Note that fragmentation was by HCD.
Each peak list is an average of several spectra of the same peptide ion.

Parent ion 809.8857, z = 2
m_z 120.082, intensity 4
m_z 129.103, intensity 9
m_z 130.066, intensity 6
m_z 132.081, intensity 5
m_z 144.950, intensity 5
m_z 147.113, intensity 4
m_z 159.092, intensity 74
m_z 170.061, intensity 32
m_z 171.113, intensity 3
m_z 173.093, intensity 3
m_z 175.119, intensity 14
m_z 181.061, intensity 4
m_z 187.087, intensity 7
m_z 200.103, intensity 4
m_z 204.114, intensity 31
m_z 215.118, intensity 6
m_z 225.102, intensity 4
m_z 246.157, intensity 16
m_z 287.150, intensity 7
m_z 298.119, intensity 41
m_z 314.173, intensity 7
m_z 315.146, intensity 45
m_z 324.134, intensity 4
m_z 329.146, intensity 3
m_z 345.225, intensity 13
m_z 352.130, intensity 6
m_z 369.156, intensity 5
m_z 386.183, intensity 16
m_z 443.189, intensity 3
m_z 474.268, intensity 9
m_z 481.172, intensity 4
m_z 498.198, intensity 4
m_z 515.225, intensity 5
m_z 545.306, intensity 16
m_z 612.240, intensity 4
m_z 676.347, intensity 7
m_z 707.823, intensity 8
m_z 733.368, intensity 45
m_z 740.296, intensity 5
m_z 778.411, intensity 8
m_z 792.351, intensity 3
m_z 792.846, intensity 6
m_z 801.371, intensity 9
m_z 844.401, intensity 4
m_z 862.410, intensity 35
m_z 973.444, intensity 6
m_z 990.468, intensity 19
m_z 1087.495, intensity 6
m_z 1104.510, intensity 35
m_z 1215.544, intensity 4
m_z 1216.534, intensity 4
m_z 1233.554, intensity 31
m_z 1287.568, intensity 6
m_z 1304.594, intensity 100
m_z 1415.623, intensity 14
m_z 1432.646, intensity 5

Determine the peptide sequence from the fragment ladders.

Precursor m/z 809.8857, charge 2+, neutral mass 1617.757 Da.

y ladder, starting at 19.018 for water plus a proton, read from the C-terminus:
y1 175.119: +156.101 = R
y2 246.157: +71.038 = A
y3 345.225: +99.068 = V
y4 474.268: +129.043 = E
y5 545.306: +71.038 = A
y6 676.347: +131.041 = M
y7 733.368: +57.021 = G
y8 862.410: +129.042 = E
y9 990.468: +128.058 = Q
y10 1104.510: +114.042 = N
y11 1233.554: +129.044 = E
y12 1304.594: +71.040 = A
Delta (MH+ - last y): 314.17 = a gap, perhaps K + W

Result: <gap 314.17>AENQEGMAEVAR, incomplete where a mass is shown.

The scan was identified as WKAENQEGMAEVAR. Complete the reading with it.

314.17 = WK (calculated 314.174)
Peptide mass: 1617.757 Da (calculated).

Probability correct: 99%
Fragment matches:
| m/z | ion |
|---|---|
| 159.092 | Imm-W |
| 171.113 | int(VA) |
| 175.119 | y(1) |
| 246.157 | y(2) |
| 345.225 | y(3) |
| 443.189 | int(AENQ) |
| 474.268 | y(4) |
| 545.306 | y(5) |
| 676.347 | y(6) |
| 733.368 | y(7) |
| 801.371 | parent-NH3++ |
| 844.401 | y(8)-H2O |
| 862.410 | y(8) |
| 973.444 | y(9)-NH3 |
| 990.468 | y(9) |
| 1087.495 | y(10)-NH3 |
| 1104.510 | y(10) |
| 1215.544 | y(11)-H2O |
| 1216.534 | y(11)-NH3 |
| 1233.554 | y(11) |
| 1287.568 | y(12)-NH3 |
| 1304.594 | y(12) |